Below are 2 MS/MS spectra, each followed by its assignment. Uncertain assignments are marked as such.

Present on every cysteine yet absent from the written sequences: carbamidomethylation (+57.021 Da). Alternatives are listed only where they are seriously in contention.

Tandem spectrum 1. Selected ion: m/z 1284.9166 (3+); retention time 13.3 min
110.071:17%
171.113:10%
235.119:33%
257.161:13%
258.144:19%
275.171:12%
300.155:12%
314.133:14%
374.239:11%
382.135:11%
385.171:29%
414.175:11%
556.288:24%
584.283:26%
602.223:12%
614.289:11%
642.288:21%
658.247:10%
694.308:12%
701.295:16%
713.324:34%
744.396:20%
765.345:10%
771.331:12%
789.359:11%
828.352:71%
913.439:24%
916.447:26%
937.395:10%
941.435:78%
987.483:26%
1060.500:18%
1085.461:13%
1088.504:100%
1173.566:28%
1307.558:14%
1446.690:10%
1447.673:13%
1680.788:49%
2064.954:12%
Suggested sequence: AVEFHEDLFPDTAGCVPATDPHSWWAGDNQQVQK
Conf.: confident
Precursor mass error: +0.1 ppm
Ion assignments: imm H 110.07; b2 171.11; internal PH 235.12; y2-H2O 257.16; y2-NH3 258.14; y2 275.17; b3 300.16; internal PDT 314.13; y3 374.24; internal HED 382.14; internal PDTA 385.17; internal EFH 414.18; a5 556.29; b5 584.28; internal PDTAGC 602.22; internal PHSWW 694.31; b6 713.32; y6 744.40; b14^2 765.35; b7 828.35; a8 913.44; y8 916.45; b8 941.44; y9 987.48; b9 1088.50; y10 1173.57; y14 1680.79; y18 2064.95

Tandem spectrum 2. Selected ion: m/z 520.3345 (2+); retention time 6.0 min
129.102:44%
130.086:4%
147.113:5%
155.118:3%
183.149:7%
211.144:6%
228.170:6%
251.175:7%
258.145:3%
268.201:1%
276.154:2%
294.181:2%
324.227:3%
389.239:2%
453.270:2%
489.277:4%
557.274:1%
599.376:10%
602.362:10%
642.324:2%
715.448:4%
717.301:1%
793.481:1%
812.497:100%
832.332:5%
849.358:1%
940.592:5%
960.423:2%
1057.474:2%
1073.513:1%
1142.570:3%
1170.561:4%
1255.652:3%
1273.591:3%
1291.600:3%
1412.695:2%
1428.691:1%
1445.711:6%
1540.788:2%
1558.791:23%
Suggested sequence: VKPLLQVSR
Conf.: leaning
Other contenders: VKPLLVQSR (doubtful)
Ion assignments, assuming the first: b2-NH3 211.14; b2 228.17; internal PLL 324.23; y4 489.28; y5 602.36; y6 715.45; y7 812.50; y8 940.59

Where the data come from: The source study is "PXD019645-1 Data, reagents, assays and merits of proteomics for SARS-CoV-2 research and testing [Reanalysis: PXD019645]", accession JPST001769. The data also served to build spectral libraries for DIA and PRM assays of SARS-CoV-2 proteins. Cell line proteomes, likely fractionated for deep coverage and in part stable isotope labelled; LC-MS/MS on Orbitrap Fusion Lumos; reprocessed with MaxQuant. The peptides come from proteins digested with trypsin. Mass spectrometer: Orbitrap Fusion Lumos.